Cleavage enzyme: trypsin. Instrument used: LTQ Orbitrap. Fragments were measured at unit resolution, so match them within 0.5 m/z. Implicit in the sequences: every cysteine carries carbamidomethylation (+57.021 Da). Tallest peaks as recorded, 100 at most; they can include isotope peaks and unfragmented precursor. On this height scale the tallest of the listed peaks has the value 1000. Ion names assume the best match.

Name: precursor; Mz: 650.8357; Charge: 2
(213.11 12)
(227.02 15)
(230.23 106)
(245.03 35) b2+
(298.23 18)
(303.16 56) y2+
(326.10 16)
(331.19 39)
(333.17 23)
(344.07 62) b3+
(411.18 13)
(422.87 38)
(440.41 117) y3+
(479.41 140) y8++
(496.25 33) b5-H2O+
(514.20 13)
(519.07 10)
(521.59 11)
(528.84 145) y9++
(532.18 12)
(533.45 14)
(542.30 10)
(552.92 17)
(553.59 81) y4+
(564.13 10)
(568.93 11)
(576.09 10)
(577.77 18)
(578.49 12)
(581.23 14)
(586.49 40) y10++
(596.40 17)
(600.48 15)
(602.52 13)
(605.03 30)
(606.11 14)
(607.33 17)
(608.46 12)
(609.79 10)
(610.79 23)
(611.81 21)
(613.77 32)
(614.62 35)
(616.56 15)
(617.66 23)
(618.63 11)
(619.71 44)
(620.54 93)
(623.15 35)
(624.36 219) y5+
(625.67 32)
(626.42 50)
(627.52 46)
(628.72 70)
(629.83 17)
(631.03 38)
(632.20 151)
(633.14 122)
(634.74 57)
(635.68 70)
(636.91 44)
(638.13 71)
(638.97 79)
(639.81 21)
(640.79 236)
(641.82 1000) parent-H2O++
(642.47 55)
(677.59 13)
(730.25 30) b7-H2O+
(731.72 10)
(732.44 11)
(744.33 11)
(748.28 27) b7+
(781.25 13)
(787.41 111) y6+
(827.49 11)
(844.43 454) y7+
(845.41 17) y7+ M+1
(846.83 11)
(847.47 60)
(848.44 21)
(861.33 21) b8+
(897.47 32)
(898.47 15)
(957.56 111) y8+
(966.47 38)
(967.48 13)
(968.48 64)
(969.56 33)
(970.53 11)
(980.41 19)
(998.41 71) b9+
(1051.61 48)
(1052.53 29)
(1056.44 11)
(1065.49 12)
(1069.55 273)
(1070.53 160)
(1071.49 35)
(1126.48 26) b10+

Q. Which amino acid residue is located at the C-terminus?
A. Arginine, symbol R.

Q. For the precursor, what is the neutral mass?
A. 1299.657 Da, i.e. (m/z − 1.00728) × 2.

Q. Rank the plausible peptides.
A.
- EDVIGYALHQR, near certain, 99%

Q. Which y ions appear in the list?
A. y2, y3, y4, y5, y6, y7, y8, y9 and y10.

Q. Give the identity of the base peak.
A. That's parent-H2O++ at m/z 641.82, in other words the whole peptide after loss of water.